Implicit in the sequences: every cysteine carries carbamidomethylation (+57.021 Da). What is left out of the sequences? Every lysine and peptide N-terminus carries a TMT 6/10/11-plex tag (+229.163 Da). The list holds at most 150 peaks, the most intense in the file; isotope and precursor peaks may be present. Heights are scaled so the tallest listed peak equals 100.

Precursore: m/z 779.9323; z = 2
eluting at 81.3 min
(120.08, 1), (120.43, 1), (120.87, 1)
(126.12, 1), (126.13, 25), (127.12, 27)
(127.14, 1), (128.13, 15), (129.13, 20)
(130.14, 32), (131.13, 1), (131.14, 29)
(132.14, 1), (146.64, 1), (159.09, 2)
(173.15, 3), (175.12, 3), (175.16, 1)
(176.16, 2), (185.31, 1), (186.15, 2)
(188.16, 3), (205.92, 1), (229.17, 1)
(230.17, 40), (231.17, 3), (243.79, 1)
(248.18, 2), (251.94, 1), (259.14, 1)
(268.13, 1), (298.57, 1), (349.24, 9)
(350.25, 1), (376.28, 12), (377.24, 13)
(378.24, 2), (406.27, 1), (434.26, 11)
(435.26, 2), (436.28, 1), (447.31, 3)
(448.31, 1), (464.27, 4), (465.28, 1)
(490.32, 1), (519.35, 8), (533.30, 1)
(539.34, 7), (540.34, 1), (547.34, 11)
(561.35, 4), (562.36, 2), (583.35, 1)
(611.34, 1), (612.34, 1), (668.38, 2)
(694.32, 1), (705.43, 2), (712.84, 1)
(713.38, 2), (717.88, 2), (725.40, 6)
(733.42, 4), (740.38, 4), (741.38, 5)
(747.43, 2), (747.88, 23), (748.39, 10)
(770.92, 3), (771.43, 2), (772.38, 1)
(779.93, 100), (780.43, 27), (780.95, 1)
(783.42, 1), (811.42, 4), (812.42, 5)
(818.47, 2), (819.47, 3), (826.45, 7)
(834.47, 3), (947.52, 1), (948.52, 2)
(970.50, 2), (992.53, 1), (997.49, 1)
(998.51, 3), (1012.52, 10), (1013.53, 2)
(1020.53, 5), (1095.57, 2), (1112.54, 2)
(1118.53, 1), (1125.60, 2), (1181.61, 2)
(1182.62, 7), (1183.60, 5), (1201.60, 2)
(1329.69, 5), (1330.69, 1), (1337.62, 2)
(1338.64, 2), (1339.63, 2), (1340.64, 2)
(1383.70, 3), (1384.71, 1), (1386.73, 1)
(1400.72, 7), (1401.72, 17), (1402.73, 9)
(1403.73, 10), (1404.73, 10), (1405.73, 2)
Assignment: FGIWTGEYK [0.90]
Modifications: only the fixed ones
Precursor mass error: -6.2 ppm
Bonds covered: 8 of 8
Residues whose order the peaks leave open: none
Annotation:
120.08: Imm-F
126.12: reporter
126.13: reporter
127.12: reporter
127.14: reporter
128.13: reporter
129.13: reporter
130.14: reporter
131.14: reporter
132.14: reporter M+1
159.09: Imm-W
230.17: tag ion
231.17: tag ion M+1
349.24: a1
350.25: a1 M+1
376.28: y1
377.24: b1
378.24: b1 M+1
406.27: a2
434.26: b2
435.26: b2 M+1
519.35: a3
539.34: y2
540.34: y2 M+1
547.34: b3
668.38: y3
705.43: a4
725.40: y4
733.42: b4
770.92: prec-18^2
771.43: prec-18^2 M+1
779.93: prec^2
780.43: prec^2 M+1
826.45: y5
834.47: b5
1012.52: y6
1013.53: y6 M+1
1020.53: b7
1182.62: y8
1183.60: b8

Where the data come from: Organisms in this study: Homo sapiens and Mus musculus. The sample: method: TMT isobaric labelling, high pH reversed-phase fractionation, nanoLC-MS/MS DDA; fraction: fraction 7. Digestion enzyme: trypsin. Method used for fragmentation: HCD.